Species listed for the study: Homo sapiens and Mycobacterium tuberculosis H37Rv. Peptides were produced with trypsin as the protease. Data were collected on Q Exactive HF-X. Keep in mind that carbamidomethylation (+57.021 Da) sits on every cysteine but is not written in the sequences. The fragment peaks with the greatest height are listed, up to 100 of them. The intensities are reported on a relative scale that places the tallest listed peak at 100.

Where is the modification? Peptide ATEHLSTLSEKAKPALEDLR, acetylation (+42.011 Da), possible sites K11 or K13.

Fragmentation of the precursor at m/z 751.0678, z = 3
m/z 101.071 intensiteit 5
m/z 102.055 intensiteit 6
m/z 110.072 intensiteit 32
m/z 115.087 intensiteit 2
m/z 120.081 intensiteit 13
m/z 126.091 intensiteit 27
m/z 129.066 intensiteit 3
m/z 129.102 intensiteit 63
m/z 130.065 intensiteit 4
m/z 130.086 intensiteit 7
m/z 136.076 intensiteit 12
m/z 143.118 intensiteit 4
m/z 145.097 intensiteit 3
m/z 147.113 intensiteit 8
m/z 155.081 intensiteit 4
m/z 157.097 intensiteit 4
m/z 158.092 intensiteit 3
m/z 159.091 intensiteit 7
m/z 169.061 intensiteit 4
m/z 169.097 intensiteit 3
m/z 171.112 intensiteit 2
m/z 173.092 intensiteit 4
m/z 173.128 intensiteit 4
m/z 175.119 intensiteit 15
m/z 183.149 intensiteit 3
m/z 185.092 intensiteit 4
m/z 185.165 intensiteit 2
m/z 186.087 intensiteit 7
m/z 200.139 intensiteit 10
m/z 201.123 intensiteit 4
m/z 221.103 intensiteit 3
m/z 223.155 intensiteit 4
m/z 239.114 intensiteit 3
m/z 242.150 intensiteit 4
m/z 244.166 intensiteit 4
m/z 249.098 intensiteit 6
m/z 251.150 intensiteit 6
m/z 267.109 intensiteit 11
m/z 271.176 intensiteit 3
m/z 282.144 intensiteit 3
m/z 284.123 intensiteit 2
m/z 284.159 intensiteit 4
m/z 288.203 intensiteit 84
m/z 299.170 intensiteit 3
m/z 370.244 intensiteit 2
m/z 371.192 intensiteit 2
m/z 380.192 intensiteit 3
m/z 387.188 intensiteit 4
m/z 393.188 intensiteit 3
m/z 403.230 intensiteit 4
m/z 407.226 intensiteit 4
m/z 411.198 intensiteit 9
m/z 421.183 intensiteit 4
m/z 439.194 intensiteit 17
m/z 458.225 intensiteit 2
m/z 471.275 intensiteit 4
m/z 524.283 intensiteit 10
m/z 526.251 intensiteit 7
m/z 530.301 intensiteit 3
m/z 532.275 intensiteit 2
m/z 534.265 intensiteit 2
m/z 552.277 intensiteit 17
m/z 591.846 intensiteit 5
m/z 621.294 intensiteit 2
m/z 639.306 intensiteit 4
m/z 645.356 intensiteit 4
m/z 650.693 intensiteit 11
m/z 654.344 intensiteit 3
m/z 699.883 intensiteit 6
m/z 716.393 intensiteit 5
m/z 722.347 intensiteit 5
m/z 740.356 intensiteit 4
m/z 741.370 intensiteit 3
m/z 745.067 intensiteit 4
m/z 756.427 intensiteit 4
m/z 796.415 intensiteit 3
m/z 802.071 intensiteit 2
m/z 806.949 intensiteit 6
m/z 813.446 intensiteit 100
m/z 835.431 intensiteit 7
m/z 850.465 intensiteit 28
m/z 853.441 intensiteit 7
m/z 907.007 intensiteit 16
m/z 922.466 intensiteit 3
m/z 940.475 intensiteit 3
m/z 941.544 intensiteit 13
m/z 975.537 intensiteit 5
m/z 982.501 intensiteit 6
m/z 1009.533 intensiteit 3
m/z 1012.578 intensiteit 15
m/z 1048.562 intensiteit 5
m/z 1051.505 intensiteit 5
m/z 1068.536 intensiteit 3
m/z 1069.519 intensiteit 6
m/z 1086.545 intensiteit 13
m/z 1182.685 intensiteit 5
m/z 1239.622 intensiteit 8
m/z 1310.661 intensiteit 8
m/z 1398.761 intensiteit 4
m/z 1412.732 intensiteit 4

y8 at 941.544, y9 at 1012.578 and b12 at 1310.661 can be matched with the modification on K11, but not with it on K13. The modification lies on K11, hence ATEHLSTLSEK[Acetyl]AKPALEDLR.

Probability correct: 90%
Identified fragments:
- 175.119: y1
- 288.203: y2
- 403.230: y3
- 532.275: y4
- 645.356: y5
- 716.393: y6
- 813.446: y7
- 407.226: y7(2+)
- 941.544: y8
- 471.275: y8(2+)
- 1012.578: y9
- 1182.685: y10
- 591.846: y10(2+)
- 1398.761: y12
- 699.883: y12(2+)
- 756.427: y13(2+)
- 806.949: y14(2+)
- 850.465: y15(2+)
- 907.007: y16(2+)
- 975.537: y17(2+)
- 650.693: y17(3+)
- 173.092: b2
- 439.194: b4
- 552.277: b5
- 639.306: b6
- 740.356: b7
- 853.441: b8
- 940.475: b9
- 1069.519: b10
- 1239.622: b11
- 1310.661: b12
- 982.501: b18(2+)
- 158.092: y1-NH3
- 271.176: y2-NH3
- 796.415: y7-NH3
- 155.081: b2-H2O
- 284.123: b3-H2O
- 421.183: b4-H2O
- 534.265: b5-H2O
- 621.294: b6-H2O
- 722.347: b7-H2O
- 835.431: b8-H2O
- 922.466: b9-H2O
- 1051.505: b10-H2O
- 526.251: b10-H2O(2+)
- 145.097: a2
- 411.198: a4
- 524.283: a5
- 745.067: precursor-H2O(3+)
- 169.097: int(PA)
- 173.128: int(LS-CO)
- 200.139: int(AK)
- 201.123: int(LS)
- 223.155: int(HL-CO)
- 239.114: int(EH-CO)
- 242.150: int(K[Acetyl]A)
- 249.098: int(EH-H2O)
- 251.150: int(HL)
- 267.109: int(EH)
- 370.244: int(K[Acetyl]AK)
- 371.192: int(EK[Acetyl]A)
- 380.192: int(EHL)
- 387.188: int(SEK[Acetyl])
- 458.225: int(SEK[Acetyl]A)
- 102.055: immonium E
- 110.072: immonium H
- 126.091: immonium K(ac)-NH3
- 143.118: immonium K(ac)